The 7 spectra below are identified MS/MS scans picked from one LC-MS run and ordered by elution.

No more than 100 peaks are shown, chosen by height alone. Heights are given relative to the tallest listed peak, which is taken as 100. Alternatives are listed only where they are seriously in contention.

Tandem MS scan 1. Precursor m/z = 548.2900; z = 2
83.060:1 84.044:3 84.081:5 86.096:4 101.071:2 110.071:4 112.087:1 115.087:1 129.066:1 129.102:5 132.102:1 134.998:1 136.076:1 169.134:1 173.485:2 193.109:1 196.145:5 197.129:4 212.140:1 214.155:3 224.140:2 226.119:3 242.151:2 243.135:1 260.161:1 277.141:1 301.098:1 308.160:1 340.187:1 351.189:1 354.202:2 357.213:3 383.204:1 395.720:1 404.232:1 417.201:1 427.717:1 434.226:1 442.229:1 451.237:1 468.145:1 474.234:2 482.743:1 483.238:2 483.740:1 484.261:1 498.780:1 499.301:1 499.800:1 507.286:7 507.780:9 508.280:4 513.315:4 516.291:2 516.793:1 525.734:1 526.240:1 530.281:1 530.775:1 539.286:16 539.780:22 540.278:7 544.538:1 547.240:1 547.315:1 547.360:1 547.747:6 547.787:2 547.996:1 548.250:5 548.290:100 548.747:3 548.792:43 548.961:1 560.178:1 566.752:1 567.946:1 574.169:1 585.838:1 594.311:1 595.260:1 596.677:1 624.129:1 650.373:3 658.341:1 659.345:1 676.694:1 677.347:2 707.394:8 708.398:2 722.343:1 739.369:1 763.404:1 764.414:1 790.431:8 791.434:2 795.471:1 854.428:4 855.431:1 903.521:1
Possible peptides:
1. QLM(ox)GHRPQL (confidence 99%)
Error: -0.0 ppm | Bonds covered: 8 of 8 | Source protein: E3 ubiquitin-protein ligase UBR4 (UBR4, Q5T4S7) | Position in protein: 3752-3760
Labelled peaks: 548.290 prec²⁺, 548.792 prec²⁺ iso1, 539.780 prec-NH3²⁺, 539.286 prec-H2O²⁺, 707.394 y(6), 790.431 y(7)-CH4SO, 540.278 prec-NH3²⁺ iso1, 110.071 imm(H), 86.096 imm(L/I), 513.315 y(4), 854.428 y(7), 214.155 a(2), 650.373 y(5), 357.213 y(3), 84.044 imm(Q-NH3), 226.119 int(PQ), 516.291 prec-CH4SO²⁺, 791.434 y(7)-CH4SO iso1, 224.140 b(2)-H2O, 354.202 y(6)²⁺, 101.071 a(1), 242.151 b(2), 708.398 y(6) iso1, 474.234 b(8)-NH3²⁺, 482.743 b(8)²⁺, 395.720 y(7)-CH4SO²⁺, 722.343 b(6)-NH3, 132.102 y(1), 112.087 imm(R-NH3), 855.431 y(7) iso1, 427.717 y(7)²⁺, 484.261 y(8)²⁺, 351.189 int(GHR), 260.161 y(2), 340.187 y(3)-NH3, 243.135 y(2)-NH3, 739.369 b(6), 516.793 prec-CH4SO²⁺ iso1, 903.521 y(8)-CH4SO

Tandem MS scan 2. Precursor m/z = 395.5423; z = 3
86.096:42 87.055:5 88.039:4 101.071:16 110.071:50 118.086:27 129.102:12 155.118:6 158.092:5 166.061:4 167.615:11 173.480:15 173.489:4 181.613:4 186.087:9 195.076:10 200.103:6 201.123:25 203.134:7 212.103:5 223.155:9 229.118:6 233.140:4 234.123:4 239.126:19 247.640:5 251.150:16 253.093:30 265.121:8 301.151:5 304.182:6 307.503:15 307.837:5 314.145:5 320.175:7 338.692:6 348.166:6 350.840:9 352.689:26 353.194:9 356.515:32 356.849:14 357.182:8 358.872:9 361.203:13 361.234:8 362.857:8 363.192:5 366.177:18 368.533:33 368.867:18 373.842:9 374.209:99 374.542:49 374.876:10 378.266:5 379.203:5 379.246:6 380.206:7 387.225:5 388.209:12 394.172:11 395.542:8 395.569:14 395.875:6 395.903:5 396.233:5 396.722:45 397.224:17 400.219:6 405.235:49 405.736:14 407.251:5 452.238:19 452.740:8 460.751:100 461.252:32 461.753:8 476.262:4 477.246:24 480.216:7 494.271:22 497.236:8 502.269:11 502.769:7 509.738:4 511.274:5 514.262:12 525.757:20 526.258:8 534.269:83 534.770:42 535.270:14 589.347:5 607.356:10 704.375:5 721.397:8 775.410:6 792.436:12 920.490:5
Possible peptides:
1. KLHDINAQM(ox)V (confidence 99%)
Error: +2.6 ppm | Bonds covered: 7 of 9 | Source protein: AP-2 complex subunit beta (AP2B1, P63010) | Position in protein: 147-156
Labelled peaks: 460.751 b(8)²⁺, 374.209 prec-CH4SO³⁺, 534.269 b(9)²⁺, 110.071 imm(H), 374.542 prec-CH4SO³⁺ iso1, 86.096 imm(L/I), 534.770 b(9)²⁺ iso1, 461.252 b(8)²⁺ iso1, 253.093 int(HD), 118.086 y(1), 352.689 b(6)-NH3²⁺, 201.123 y(2)-CH4SO, 477.246 b(4)-NH3, 494.271 b(4), 525.757 b(9)-NH3²⁺, 452.238 b(8)-NH3²⁺, 239.126 b(4)-NH3²⁺, 366.177 int(LHD), 251.150 int(LH), 101.071 imm(Q), 535.270 b(9)²⁺ iso2, 361.203 b(6)²⁺, 388.209 b(7)-NH3²⁺, 514.262 y(5)-CH4SO, 792.436 b(7), 607.356 b(5), 374.876 prec-CH4SO³⁺ iso2, 223.155 int(LH-CO), 186.087 int(NA), 353.194 b(6)-NH3²⁺ iso1, 265.121 y(2), 461.753 b(8)²⁺ iso2, 395.542 prec³⁺, 721.397 b(6), 526.258 b(9)-NH3²⁺ iso1, 361.234 b(3)-H2O, 452.740 b(8)-NH3²⁺ iso1, 480.216 int(HDIN), 775.410 b(7)-NH3, 200.103 int(AQ), 229.118 int(DI), 400.219 y(4)-CH4SO, 379.246 b(3), 304.182 b(5)²⁺, 395.875 prec³⁺ iso1, 920.490 b(8), 704.375 b(6)-NH3, 589.347 b(5)-H2O, 247.640 b(4)²⁺, 87.055 imm(N), 158.092 int(NA-CO), 314.145 int(NAQ), 88.039 imm(D), 181.613 b(3)-NH3²⁺, 476.262 b(4)-H2O

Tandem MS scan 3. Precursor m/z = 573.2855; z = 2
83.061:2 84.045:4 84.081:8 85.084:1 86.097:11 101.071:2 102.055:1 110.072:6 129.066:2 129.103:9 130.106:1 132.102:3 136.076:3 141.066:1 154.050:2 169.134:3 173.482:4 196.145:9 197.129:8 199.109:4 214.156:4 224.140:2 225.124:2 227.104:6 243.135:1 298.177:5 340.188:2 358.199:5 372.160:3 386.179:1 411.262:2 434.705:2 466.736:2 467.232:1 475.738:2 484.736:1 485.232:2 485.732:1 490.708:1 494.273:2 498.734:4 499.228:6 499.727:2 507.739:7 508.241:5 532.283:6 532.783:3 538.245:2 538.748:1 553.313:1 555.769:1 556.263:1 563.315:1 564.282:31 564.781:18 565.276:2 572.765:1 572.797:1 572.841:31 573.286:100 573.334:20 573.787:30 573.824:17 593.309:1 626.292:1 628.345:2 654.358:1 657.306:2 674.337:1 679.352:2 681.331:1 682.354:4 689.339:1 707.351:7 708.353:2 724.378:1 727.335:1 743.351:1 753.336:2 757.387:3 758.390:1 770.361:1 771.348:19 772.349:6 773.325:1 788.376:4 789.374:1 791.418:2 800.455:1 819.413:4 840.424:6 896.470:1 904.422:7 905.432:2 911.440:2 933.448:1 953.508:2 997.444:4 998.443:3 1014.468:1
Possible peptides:
1. QLM(ox)ERNPEI (confidence 99%)
Error: +1.6 ppm | Bonds covered: 6 of 8 | Source protein: Ubiquilin-4 (UBQLN4, Q9NRR5) | Position in protein: 227-235
Labelled peaks: 573.286 prec²⁺, 564.282 prec-H2O²⁺, 573.787 prec²⁺ iso1, 771.348 b(6)-NH3, 564.781 prec-H2O²⁺ iso1, 86.097 imm(L/I), 507.739 b(8)²⁺, 904.422 y(7), 227.104 int(PE), 499.228 b(8)-NH3²⁺, 772.349 b(6)-NH3 iso1, 840.424 y(7)-CH4SO, 358.199 y(3), 508.241 b(8)²⁺ iso1, 997.444 b(8)-NH3, 214.156 a(2), 199.109 int(PE-CO), 788.376 b(6), 84.045 imm(E-H2O), 498.734 b(8)-H2O²⁺, 757.387 y(6), 132.102 y(1), 372.160 b(3)-NH3, 998.443 b(8)-NH3 iso1, 657.306 b(5)-NH3, 224.140 b(2)-H2O, 101.071 a(1), 905.432 y(7) iso1, 628.345 y(5), 434.705 b(7)-NH3²⁺, 499.727 b(8)-NH3²⁺ iso1, 340.188 y(3)-H2O, 953.508 y(8)-CH4SO, 225.124 b(2)-NH3, 243.135 y(2)-H2O, 102.055 imm(E), 386.179 b(6)-NH3²⁺, 1014.468 b(8), 758.390 y(6) iso1, 724.378 b(6)-CH4SO, 674.337 b(5), 789.374 b(6) iso1, 770.361 b(6)-H2O

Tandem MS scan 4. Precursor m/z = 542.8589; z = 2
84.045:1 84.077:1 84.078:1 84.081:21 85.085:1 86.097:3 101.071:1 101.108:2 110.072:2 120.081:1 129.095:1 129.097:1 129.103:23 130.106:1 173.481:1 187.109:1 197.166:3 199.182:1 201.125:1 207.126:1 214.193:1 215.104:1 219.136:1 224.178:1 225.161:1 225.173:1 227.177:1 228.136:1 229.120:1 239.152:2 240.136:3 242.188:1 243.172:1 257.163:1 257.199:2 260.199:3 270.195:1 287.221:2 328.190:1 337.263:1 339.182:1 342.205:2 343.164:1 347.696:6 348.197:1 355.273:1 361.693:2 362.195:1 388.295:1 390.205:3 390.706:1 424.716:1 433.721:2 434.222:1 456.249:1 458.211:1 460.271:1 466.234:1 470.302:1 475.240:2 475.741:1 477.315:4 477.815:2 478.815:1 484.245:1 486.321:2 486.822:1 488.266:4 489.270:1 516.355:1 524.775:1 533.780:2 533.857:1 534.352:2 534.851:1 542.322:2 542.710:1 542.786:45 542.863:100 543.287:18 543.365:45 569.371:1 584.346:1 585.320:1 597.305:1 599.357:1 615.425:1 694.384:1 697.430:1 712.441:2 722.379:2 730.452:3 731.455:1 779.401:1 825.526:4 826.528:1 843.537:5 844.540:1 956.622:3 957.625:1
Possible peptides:
1. KLIDVQKKL (confidence 99%)
Error: +1.5 ppm | Bonds covered: 8 of 8 | Source protein: Probable ATP-dependent RNA helicase DDX10 (DDX10, Q13206) | Position in protein: 446-454
Labelled peaks: 542.863 prec²⁺, 543.365 prec²⁺ iso1, 84.081 imm(K-NH3), 843.537 y(7), 825.526 b(7), 477.315 b(8)²⁺, 86.097 imm(L/I), 260.199 y(2), 956.622 y(8), 730.452 y(6), 534.352 prec-NH3²⁺, 712.441 y(6)-H2O, 101.108 a(1), 342.205 int(LID), 477.815 b(8)²⁺ iso1, 388.295 y(3), 844.540 y(7) iso1, 242.188 b(2), 615.425 y(5), 826.528 b(7) iso1, 101.071 imm(Q), 470.302 b(4), 355.273 b(3), 957.625 y(8) iso1, 224.178 b(2)-H2O, 343.164 int(DVQ), 697.430 b(6), 534.851 prec-NH3²⁺ iso1, 569.371 b(5), 533.857 prec-H2O²⁺, 84.045 imm(Q-NH3), 456.249 int(IDVQ), 337.263 b(3)-H2O, 225.161 b(2)-NH3, 243.172 y(2)-NH3, 85.085 imm(K-NH3) iso1, 731.455 y(6) iso1, 328.190 int(IDV), 214.193 a(2), 516.355 y(4)

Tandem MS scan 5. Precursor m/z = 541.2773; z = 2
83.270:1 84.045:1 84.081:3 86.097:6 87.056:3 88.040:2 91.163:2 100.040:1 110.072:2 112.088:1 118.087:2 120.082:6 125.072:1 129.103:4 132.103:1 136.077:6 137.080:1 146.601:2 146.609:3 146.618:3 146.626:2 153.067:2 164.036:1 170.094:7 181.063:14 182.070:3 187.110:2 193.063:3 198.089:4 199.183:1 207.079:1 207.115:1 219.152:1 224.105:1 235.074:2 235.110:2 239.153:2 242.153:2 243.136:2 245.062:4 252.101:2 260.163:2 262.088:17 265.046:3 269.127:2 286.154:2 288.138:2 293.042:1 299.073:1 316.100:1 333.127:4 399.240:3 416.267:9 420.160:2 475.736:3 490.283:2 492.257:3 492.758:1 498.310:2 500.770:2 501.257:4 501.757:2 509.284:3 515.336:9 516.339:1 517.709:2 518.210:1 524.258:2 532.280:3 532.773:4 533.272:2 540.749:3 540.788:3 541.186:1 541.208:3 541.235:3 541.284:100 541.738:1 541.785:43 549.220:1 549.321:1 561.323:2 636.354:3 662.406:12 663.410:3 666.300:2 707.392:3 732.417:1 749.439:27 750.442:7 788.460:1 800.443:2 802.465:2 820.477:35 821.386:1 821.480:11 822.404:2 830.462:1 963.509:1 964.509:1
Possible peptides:
1. NM(ox)ASFVRQL (confidence 99%)
Error: +1.3 ppm | Bonds covered: 7 of 8
Labelled peaks: 541.284 prec²⁺, 541.785 prec²⁺ iso1, 820.477 y(7), 749.439 y(6), 262.088 b(2), 662.406 y(5), 821.480 y(7) iso1, 416.267 y(3), 515.336 y(4), 750.442 y(6) iso1, 86.097 imm(L/I), 120.082 imm(F), 333.127 b(3), 532.773 prec-NH3²⁺, 245.062 b(2)-NH3, 198.089 b(2)-CH4SO, 399.240 y(3)-NH3, 475.736 b(8)²⁺, 663.410 y(5) iso1, 532.280 prec-H2O²⁺, 509.284 prec-CH4SO²⁺, 87.056 a(1), 269.127 b(3)-CH4SO, 242.153 y(2)-H2O, 420.160 b(4), 498.310 y(4)-NH3, 822.404 b(7), 533.272 prec-NH3²⁺ iso1, 243.136 y(2)-NH3, 802.465 y(7)-H2O, 235.110 int(SF), 490.283 int(SFVR), 260.163 y(2), 666.300 b(6), 207.115 int(SF-CO), 516.339 y(4) iso1, 84.045 imm(Q-NH3), 112.088 imm(R-NH3), 132.103 y(1), 732.417 y(6)-NH3, 549.220 b(5)-H2O, 316.100 b(3)-NH3

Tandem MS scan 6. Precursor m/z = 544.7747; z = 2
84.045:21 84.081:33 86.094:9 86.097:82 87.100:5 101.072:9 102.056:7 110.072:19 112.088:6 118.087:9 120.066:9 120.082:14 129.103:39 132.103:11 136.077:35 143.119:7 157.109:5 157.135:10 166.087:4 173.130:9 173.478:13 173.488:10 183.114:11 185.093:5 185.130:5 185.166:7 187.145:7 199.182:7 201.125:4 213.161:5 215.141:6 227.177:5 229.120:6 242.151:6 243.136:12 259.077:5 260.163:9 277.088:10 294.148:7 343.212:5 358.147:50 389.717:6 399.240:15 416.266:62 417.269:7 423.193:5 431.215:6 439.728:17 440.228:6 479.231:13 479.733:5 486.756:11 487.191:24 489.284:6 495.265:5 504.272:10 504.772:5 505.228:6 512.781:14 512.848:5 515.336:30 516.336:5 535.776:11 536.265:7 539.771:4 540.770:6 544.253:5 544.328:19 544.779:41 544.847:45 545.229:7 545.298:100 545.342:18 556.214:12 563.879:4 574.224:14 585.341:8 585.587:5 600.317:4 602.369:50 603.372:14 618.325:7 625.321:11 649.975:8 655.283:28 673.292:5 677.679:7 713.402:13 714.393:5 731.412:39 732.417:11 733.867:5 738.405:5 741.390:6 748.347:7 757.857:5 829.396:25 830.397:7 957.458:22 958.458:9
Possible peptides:
1. (pyro)-QVM(ox)ESVRQL (confidence 99%)
Error: +1.5 ppm | Bonds covered: 7 of 8 | Source protein: Golgin subfamily A member 2 (GOLGA2, Q08379) | Position in protein: 381-389
Labelled peaks: 86.097 imm(L/I), 416.266 y(3), 358.147 b(3), 602.369 y(5), 544.779 prec²⁺, 731.412 y(6), 515.336 y(4), 655.283 b(6)-H2O, 829.396 b(7), 487.191 b(4), 957.458 b(8), 84.045 a(1), 439.728 y(7)²⁺, 399.240 y(3)-NH3, 574.224 b(5), 512.781 prec-CH4SO²⁺, 603.372 y(5) iso1, 713.402 y(6)-H2O, 479.231 b(8)²⁺, 243.136 y(2)-NH3, 556.214 b(5)-H2O, 183.114 a(2), 732.417 y(6) iso1, 132.103 y(1), 535.776 prec-H2O²⁺, 277.088 int(M(ox)E), 958.458 b(8) iso1, 101.072 imm(Q), 260.163 y(2), 585.341 y(5)-NH3, 417.269 y(3) iso1, 830.397 b(7) iso1, 102.056 imm(E), 294.148 b(3)-CH4SO, 536.265 prec-NH3²⁺, 242.151 y(2)-H2O, 431.215 y(7)-NH3²⁺, 440.228 y(7)²⁺ iso1, 112.088 imm(R-NH3), 479.733 b(8)²⁺ iso1, 259.077 int(M(ox)E-H2O), 673.292 b(6), 87.100 imm(L/I) iso1, 714.393 y(6)-NH3, 516.336 y(4) iso1, 423.193 b(4)-CH4SO, 343.212 int(SVR)

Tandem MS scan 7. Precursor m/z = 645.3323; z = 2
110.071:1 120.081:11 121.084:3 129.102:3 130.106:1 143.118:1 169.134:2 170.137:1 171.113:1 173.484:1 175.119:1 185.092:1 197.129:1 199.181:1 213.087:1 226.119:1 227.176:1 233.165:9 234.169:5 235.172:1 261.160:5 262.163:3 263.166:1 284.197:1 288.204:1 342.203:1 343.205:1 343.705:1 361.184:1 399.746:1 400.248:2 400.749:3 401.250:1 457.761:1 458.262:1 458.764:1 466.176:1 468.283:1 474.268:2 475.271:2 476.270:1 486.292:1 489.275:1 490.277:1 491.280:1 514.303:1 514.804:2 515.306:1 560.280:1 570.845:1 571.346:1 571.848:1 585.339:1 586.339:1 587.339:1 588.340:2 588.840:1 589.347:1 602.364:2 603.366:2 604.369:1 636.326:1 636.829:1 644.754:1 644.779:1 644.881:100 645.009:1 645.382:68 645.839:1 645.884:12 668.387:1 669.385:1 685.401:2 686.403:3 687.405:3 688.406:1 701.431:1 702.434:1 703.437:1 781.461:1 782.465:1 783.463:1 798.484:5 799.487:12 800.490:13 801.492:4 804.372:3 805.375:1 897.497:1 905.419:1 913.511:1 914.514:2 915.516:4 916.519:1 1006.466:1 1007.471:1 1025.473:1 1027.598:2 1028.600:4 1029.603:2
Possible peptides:
1. GLLTTPQLHYM(ox) (confidence 85%)
Error: +1.2 ppm | Bonds covered: 5 of 10 | Source protein: Phosphoacetylglucosamine mutase (PGM3, O95394) | Position in protein: 155-165
Labelled peaks: 804.372 y(6), 1006.466 y(8), 905.419 y(7), 636.326 prec-H2O²⁺, 143.118 a(2), 805.375 y(6) iso1, 468.283 b(5)-H2O, 560.280 y(9)²⁺, 171.113 b(2), 466.176 y(3), 1007.471 y(8) iso1, 636.829 prec-H2O²⁺ iso1, 110.071 imm(H), 486.292 b(5), 284.197 b(3)

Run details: Source organism: Homo sapiens. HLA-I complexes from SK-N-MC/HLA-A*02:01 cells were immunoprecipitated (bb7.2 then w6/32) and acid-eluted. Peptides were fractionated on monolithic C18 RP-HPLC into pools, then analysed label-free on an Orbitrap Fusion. The samples were not digested with a protease. The instrument in this experiment was Orbitrap Fusion; ions were fragmented by HCD.